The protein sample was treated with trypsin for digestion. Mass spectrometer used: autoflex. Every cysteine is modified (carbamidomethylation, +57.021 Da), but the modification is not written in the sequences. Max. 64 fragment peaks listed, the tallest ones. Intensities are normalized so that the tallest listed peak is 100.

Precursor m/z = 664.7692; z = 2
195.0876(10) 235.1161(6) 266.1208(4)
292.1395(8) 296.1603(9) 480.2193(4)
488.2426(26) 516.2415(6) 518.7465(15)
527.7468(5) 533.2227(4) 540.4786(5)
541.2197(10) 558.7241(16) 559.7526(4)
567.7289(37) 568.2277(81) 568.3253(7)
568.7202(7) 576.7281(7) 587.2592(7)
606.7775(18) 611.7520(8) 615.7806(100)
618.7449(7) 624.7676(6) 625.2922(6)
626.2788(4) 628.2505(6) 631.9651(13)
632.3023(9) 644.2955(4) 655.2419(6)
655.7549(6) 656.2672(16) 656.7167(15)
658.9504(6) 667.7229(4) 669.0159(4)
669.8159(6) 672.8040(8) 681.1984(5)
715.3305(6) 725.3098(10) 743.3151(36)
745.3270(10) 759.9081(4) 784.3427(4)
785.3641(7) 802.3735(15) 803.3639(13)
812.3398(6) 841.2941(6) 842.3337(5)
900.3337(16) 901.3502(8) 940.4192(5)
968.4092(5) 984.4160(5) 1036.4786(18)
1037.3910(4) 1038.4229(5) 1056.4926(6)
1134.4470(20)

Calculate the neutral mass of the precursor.
From (m/z − 1.00728) × 2 we get 1327.524 Da.

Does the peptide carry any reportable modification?
Yes; phosphorylation on S8.

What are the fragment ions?
y4 at 488.24, y5 at 655.24, y8 at 900.33, y9 at 1037.39, y10 at 1134.45, y10^2+ at 567.73, b2 at 195.09, b3 at 292.14, b6 at 587.26, b8 at 841.29, y6-98 at 644.30, y7-98 at 715.33, y8-98 at 802.37, y10-98 at 1036.48, y10-98^2+ at 518.75, y10-18^2+ at 558.72, b8-98 at 743.32, b11-18^2+ at 568.72, parent-98^2+ at 615.78, parent-18^2+ at 655.75, parent-17^2+ at 656.27, HP internal at 235.12, PHSAS internal at 480.22

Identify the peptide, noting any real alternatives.
GHPHSASS(+79.97)PSER
Probability: 95%

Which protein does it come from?
Condensin complex subunit 2 (NCAPH, Q15003), residues 21 to 32.